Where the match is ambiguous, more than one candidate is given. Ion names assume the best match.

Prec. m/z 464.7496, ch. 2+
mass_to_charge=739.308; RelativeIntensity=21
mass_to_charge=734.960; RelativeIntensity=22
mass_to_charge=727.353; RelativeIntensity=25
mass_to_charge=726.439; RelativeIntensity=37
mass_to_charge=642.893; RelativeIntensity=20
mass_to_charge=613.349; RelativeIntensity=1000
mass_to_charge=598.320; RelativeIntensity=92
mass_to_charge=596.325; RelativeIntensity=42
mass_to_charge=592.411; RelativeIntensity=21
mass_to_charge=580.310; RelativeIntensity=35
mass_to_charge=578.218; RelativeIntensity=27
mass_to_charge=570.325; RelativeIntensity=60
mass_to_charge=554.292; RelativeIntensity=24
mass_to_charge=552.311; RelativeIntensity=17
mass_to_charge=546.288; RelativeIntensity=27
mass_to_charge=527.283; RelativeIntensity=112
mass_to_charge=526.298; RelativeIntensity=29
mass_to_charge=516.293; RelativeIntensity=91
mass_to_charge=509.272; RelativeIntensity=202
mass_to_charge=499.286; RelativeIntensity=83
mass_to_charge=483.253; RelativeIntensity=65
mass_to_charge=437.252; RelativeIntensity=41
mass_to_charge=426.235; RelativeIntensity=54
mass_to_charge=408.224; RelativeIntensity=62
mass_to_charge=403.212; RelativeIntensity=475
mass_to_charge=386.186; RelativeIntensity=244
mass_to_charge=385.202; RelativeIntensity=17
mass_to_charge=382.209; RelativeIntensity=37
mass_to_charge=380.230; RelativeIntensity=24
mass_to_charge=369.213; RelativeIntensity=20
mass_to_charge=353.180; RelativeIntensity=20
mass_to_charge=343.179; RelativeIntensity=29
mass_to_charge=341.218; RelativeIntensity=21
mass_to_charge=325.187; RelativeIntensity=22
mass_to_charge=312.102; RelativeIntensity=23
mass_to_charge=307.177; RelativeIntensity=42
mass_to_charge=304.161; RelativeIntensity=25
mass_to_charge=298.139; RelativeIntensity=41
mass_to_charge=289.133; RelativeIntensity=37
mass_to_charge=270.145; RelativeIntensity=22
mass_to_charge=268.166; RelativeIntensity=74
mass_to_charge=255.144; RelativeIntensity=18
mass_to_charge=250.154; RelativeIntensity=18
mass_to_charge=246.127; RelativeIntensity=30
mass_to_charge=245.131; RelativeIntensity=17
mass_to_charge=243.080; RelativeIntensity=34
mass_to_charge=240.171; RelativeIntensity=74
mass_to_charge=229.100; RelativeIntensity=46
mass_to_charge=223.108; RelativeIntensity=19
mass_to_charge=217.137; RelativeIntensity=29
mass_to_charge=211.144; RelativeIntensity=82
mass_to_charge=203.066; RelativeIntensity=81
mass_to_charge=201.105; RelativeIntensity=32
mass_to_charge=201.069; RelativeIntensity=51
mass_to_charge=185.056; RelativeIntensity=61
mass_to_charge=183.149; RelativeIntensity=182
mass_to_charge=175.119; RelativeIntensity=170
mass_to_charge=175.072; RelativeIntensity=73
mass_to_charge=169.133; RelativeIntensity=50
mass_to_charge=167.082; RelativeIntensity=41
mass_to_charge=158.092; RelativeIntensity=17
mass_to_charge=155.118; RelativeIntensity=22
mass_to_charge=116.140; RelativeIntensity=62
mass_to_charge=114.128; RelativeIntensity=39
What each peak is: 158.09 [y1-NH3] | 175.07 [a2] | 175.12 [y1] | 183.15 [internal LP-CO] | 185.06 [b2-H2O] | 201.11 [internal PM-CO] | 203.07 [b2] | 211.14 [internal LP] | 229.10 [internal PM] | 289.13 [y2-NH3] | 298.14 [b3-H2O] | 307.18 [y5++] | 385.20 [y3-H2O] | 386.19 [y3-NH3] | 403.21 [y3] | 516.29 [y4] | 596.33 [y5-NH3] | 613.35 [y5] | 726.44 [y6]
Proposed sequence: DSLPLPMR [firm]
PTMs: none | Formula: C40H69N11O12S | Precursor error: -0.2 ppm | Cleavages seen: 5 of 7 | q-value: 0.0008

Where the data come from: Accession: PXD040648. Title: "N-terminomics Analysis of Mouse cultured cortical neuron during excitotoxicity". Sample species: Mus musculus. The sample: strain: C57BL/6; material: primary cortical neurons (embryonic, 7 days in vitro); medium: neurobasal medium with B27; extract: N-terminal peptide enrichment (TAILS); fraction: fraction 1. Digestion was done with trypsin. Fragmentation was carried out by HCD, with LTQ Orbitrap as the instrument.